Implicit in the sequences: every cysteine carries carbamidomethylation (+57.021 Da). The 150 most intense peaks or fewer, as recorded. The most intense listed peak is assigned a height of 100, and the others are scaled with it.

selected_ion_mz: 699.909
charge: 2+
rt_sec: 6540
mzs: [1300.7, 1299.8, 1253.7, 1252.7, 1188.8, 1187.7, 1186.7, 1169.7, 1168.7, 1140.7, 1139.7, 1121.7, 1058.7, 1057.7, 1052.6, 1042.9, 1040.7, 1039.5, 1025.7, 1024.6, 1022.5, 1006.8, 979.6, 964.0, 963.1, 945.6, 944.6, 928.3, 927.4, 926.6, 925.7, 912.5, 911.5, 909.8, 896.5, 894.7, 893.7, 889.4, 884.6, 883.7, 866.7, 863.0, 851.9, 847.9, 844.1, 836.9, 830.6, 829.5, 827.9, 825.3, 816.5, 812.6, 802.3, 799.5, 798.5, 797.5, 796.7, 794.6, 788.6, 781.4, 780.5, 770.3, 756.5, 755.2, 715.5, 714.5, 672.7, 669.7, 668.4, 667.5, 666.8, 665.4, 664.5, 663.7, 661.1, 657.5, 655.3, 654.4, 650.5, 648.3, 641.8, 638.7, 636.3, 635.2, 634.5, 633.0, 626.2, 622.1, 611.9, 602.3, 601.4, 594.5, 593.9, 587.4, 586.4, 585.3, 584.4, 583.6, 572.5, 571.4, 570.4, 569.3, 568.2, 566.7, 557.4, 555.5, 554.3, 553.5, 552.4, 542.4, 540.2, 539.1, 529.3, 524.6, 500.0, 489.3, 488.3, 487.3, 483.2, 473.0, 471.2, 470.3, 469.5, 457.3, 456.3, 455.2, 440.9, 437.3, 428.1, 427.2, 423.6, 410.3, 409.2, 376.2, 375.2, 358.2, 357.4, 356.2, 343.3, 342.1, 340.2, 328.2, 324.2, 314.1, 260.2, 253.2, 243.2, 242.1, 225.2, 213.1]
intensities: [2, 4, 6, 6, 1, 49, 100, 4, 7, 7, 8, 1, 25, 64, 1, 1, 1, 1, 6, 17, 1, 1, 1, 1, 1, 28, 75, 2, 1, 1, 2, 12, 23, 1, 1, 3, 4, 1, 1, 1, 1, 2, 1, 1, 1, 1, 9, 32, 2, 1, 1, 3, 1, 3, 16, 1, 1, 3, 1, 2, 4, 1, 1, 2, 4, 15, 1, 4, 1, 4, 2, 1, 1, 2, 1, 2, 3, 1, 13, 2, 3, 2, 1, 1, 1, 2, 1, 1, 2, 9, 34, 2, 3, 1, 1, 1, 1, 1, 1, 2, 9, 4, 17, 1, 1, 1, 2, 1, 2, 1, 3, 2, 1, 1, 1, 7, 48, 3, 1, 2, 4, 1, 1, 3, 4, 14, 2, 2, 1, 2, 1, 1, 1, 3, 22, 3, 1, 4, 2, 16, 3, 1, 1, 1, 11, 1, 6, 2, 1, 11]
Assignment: VLELDDLILDIK
Confidence in the match: 99%
Formula: C64H111N13O21
Monoisotopic mass: 1397.8017 Da
Share of listed intensity explained: 79%
Source protein: Phenylalanine--tRNA ligase beta subunit (pheT, Q601U6)
Protein positions: 154-165
Precursor neutral mass: 1397.803 Da
Order taken from the database: none
Identified fragments: 213.1 -> b2 | 243.2 -> y2-NH3 | 260.2 -> y2 | 342.1 -> b3 | 358.2 -> y3-NH3 | 375.2 -> y3 | 376.2 -> y3+i | 455.2 -> b4 | 456.3 -> b4+i | 471.2 -> y4-NH3 | 488.3 -> y4 | 489.3 -> y4+i | 570.4 -> b5 | 571.4 -> b5+i | 593.9 -> y10^2 | 601.4 -> y5 | 602.3 -> y5+i | 650.5 -> y11^2 | 714.5 -> y6 | 715.5 -> y6+i | 780.5 -> b7-H2O | 781.4 -> b7-H2O+i | 798.5 -> b7 | 799.5 -> b7+i | 829.5 -> y7 | 830.6 -> y7+i | 893.7 -> b8-H2O | 894.7 -> b8-H2O+i | 911.5 -> b8 | 912.5 -> b8+i | 944.6 -> y8 | 945.6 -> y8+i | 1024.6 -> b9 | 1025.7 -> b9+i | 1057.7 -> y9 | 1058.7 -> y9+i | 1139.7 -> b10 | 1168.7 -> y10-H2O | 1186.7 -> y10 | 1187.7 -> y10+i | 1252.7 -> b11 | 1299.8 -> y11 | 1300.7 -> y11+i

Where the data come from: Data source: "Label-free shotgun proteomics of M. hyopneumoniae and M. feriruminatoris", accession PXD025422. Species listed for the study: Mesomycoplasma hyopneumoniae 232 and Mycoplasma feriruminatoris. Recorded for this sample: strain: 232; material: cells; medium: Hayflick medium without glucose with 0.5% sodium pyruvate; time: 48 h growth. The digestion used trypsin. Run on LTQ Orbitrap Velos, fragmented with CID. Fragment masses are of low resolution, good to about 0.5 m/z.